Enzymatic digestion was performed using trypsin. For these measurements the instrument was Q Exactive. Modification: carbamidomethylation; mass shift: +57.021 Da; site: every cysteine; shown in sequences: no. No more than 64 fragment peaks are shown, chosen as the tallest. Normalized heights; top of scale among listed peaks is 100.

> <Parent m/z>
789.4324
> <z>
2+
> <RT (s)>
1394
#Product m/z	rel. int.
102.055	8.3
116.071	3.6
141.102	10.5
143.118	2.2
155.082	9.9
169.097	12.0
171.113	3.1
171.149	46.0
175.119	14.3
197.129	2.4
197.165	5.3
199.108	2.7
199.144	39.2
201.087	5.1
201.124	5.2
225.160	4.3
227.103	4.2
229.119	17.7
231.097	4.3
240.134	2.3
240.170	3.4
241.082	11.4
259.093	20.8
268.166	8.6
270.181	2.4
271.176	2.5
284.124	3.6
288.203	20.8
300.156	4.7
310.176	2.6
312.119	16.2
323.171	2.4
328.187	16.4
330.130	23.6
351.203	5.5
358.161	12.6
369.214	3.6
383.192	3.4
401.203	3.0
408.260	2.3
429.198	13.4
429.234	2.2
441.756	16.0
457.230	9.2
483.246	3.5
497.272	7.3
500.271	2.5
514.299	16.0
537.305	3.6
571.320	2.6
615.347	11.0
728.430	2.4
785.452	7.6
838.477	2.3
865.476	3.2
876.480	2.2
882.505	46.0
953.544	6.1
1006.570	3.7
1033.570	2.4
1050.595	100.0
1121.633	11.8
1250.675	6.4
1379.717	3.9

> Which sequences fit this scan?
VVEEAPAPGITPEIR, probability 0.99

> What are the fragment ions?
{"immonium E": 102.055, "internal AP-CO": 141.102, "internal GI-CO": 143.118, "internal PG": 155.082, "internal AP": 169.097, "internal GI": 171.113, "a2": 171.149, "y1": 175.119, "internal TP": 199.108, "b2": 199.144, "internal EA": 201.087, "internal VE-CO": 201.124, "internal PE": 227.103, "internal VE": 229.119, "internal EE-CO": 231.097, "internal APA": 240.134, "internal EE-H2O": 241.082, "internal EE": 259.093, "internal PGI": 268.166, "y2-NH3": 271.176, "y2": 288.203, "b3-H2O": 310.176, "internal EEA-H2O": 312.119, "internal PAPG": 323.171, "b3": 328.187, "internal EEA": 330.130, "internal VEE": 358.161, "internal PGIT": 369.214, "internal VEEA": 429.198, "a4": 429.234, "y8++": 441.756, "b4": 457.230, "y4-NH3": 497.272, "y4": 514.299, "internal PAPGIT": 537.305, "y5": 615.347, "y6": 728.430, "y7": 785.452, "y8-NH3": 865.476, "y8": 882.505, "y9": 953.544, "y10-NH3": 1033.570, "y10": 1050.595, "y11": 1121.633, "y12": 1250.675, "y13": 1379.717}

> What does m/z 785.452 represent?
At m/z 785.452: y7, corresponding to the last 7 residues (GITPEIR), charge 1+.

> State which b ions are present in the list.
b2, b3 and b4.